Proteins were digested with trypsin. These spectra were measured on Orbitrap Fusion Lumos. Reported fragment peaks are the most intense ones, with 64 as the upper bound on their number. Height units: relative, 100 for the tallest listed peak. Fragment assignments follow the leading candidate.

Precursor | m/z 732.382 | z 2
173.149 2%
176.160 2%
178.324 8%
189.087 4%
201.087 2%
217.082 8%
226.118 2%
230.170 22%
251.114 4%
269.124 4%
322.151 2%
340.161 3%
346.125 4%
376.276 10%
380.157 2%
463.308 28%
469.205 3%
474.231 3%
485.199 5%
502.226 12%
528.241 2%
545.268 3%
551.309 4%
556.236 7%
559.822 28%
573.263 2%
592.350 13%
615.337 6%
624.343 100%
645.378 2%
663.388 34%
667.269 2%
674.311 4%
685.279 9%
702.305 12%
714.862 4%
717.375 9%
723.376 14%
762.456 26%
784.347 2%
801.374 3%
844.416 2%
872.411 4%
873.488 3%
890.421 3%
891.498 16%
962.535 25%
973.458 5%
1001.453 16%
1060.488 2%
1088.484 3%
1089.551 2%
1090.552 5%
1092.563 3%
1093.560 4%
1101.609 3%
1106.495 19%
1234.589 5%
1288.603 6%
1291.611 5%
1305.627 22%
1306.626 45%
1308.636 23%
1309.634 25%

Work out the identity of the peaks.
y1 +K[TMT6plex]: 376.276
y2 +S: 463.308
y3 +E: 592.350
y4 +A: 663.388
y5 +V: 762.456
y6 +E: 891.498
y7 +A: 962.535
y8++ +R: 559.822
y9++ +E: 624.343
b2 +SE: 217.082
b3 +E: 346.125
b4 +R: 502.226
b5 +A: 573.263
b6 +E: 702.305
b7 +V: 801.374
b8 +A: 872.411
b9 +E: 1001.453
b10 +S: 1088.484
y4-H2O: 645.378
y6-H2O: 873.488
y8-NH3: 1101.609
y8-NH3++: 551.309
y9-H2O++: 615.337
b4-NH3: 485.199
b5-NH3: 556.236
b6-NH3: 685.279
b7-NH3: 784.347
a2: 189.087
a4: 474.231
a5: 545.268
a6: 674.311
a8: 844.416
a9: 973.458
a10: 1060.488
prec-H2O++: 723.376
int AE: 201.087
whole tag: 230.170

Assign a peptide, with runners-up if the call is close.
SEERAEVAESK[TMT6plex]
Probability: 0.99

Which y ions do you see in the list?
y1, y2, y3, y4, y5, y6, y7, y8 and y9.

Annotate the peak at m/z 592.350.
m/z: 592.350 | Ion: y3 | Description: the last 3 residues (ESK), charge 1+

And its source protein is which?
Tropomyosin beta chain (Tpm2, P58774), residues 179 to 189.